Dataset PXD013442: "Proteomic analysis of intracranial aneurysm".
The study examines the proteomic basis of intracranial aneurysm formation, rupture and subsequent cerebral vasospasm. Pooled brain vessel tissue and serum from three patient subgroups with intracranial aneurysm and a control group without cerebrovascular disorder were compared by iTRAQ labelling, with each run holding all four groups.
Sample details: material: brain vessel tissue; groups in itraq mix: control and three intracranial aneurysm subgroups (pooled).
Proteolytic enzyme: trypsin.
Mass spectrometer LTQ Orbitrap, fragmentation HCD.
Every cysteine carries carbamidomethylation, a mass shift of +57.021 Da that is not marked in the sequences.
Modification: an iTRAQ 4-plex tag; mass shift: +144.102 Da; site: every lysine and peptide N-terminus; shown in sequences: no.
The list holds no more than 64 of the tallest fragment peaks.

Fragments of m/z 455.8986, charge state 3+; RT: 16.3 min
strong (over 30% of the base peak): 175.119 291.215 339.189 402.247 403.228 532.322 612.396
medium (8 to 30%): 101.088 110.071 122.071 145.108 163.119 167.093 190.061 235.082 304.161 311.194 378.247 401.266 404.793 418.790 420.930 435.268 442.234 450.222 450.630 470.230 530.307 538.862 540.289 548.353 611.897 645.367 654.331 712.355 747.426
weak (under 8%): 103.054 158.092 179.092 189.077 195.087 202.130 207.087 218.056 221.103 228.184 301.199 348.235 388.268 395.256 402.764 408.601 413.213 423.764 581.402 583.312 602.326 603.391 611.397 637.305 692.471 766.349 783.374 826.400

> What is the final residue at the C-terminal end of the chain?
Arginine (R)

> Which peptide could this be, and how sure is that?
GHMLENHVER
Est. probability: 0.99
Could also be: none close

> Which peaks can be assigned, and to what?
- Imm-H, 110.071
- cleaved tag, 145.108
- y1-NH3, 158.092
- y1, 175.119
- b1, 202.130
- y2, 304.161
- a2, 311.194
- b2, 339.189
- y3, 403.228
- a3, 442.234
- p-NH3+++, 450.222
- b3, 470.230
- y4, 540.289
- b4, 583.312
- y5-NH3, 637.305
- y5, 654.331
- b5, 712.355
- y6-NH3, 766.349
- y6, 783.374
- b6, 826.400

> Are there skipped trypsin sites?
Count: 0.

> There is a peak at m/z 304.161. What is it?
That's y2 at m/z 304.161, in other words the last 2 residues (ER), charge 1+.